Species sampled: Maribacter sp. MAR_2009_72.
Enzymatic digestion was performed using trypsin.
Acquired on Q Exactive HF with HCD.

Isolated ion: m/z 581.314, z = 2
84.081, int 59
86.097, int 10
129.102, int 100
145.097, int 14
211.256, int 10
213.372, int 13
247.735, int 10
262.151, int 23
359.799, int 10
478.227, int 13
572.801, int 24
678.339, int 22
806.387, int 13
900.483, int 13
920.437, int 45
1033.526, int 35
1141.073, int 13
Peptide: KLNQSLSESR, probability 99%
PTMs: none
Elemental formula: C47H84N16O18
Monoisotopic mass: 1160.6149 Da
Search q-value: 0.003
Measured neutral mass: 1160.613 Da
Order taken from the database: S5-L6, S7-E8, S9-R10
Ion assignments: 84.081 [immonium K-NH3], 86.097 [immonium L/I], 262.151 [y2+], 478.227 [y4+], 572.801 [p-NH3++], 678.339 [y6+], 806.387 [y7+], 900.483 [b8+], 920.437 [y8+], 1033.526 [y9+]